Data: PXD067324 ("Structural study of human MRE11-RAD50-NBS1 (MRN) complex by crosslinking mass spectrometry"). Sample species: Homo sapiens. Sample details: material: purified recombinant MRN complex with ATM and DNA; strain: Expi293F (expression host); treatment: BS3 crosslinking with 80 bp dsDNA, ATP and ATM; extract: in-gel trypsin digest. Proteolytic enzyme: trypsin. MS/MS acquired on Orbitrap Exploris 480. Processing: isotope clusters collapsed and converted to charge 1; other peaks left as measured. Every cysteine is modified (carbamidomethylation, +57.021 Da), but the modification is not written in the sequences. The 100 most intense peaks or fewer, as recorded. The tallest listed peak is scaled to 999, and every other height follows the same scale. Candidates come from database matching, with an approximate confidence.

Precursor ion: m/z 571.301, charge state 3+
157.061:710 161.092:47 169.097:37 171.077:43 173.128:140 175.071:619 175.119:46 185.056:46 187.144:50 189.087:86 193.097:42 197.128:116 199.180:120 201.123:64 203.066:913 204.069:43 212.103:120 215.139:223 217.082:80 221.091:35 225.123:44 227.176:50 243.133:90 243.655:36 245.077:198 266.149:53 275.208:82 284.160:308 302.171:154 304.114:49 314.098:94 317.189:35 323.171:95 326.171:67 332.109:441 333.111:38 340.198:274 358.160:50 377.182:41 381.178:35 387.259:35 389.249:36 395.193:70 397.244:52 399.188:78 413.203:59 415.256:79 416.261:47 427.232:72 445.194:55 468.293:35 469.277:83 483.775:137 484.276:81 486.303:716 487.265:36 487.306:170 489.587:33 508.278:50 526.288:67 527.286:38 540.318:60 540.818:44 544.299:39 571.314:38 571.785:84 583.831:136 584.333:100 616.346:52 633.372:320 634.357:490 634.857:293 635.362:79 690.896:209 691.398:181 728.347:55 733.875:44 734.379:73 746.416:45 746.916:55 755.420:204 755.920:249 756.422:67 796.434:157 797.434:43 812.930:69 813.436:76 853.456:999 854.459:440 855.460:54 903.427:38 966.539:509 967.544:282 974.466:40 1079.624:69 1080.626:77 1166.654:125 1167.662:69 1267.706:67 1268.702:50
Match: SDELTSLLGYFPNKK (99%)
Calculated mass: 1710.8829 Da
Backbone bonds with an ion: 13 of 14
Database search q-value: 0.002
From protein: DNA repair protein RAD50 (RAD50, Q92878)
Location: 560-574
Neutral mass: 1710.881 Da
Cleavage: one end was not made by the enzyme
Ion assignments: y_7 at 853.456, b_2 at 203.066, y_4 at 486.303, a_2 at 175.071, y_8 at 966.539, y_11²⁺ at 634.357, b_3 at 332.109, y_7 iso1 at 854.459, y_5 at 633.372, int LTS-H2O at 284.160, y_11²⁺ iso1 at 634.857, y_8 iso1 at 967.544, int PNK at 340.198, y_13²⁺ iso1 at 755.920, int LT at 215.139, y_12²⁺ at 690.896, y_13²⁺ at 755.420, int DE at 245.077, y_12²⁺ iso1 at 691.398, y_4 iso1 at 487.306, y_6 at 796.434, int LTS at 302.171, int SL-CO at 173.128, y_8²⁺ at 483.775, y_10²⁺ at 583.831, y_10 at 1166.654, int PN at 212.103, int LL-CO at 199.180, int LT-H2O at 197.128, y_10²⁺ iso1 at 584.333, b_3-H2O at 314.098, int EL at 243.133, int TS at 189.087, y_4-NH3 at 469.277, y_2 at 275.208, y_8²⁺ iso1 at 484.276, int DE-CO at 217.082, int LTSL at 415.256, y_11²⁺ iso2 at 635.362, y_9 iso1 at 1080.626, y_14²⁺ iso1 at 813.436, y_7²⁺ at 427.232, y_9 at 1079.624, y_14²⁺ at 812.930, y_10 iso1 at 1167.662, y_11 at 1267.706, y_13²⁺ iso2 at 756.422, int SL at 201.123, y_9²⁺ at 540.318, y_13-H2O²⁺ iso1 at 746.916, b_7-H2O at 728.347, b_4 at 445.194, y_7 iso2 at 855.460, y_5-NH3 at 616.346, y_11 iso1 at 1268.702, int LL at 227.176, int LT-CO at 187.144, int DEL at 358.160, a_3 at 304.114, int LTSL iso1 at 416.261, int TS-CO at 161.092, b_2-H2O at 185.056, y_13-H2O²⁺ at 746.416, int EL-H2O at 225.123, y_9²⁺ iso1 at 540.818, b_2 iso1 at 204.069, y_6 iso1 at 797.434, int TS-H2O at 171.077, int GY-CO at 193.097, b_3 iso1 at 333.111, y_4²⁺ at 243.655, y_3 at 389.249, int FPNK at 487.265, y_5²⁺ at 317.189, y_4-H2O at 468.293, int GY at 221.091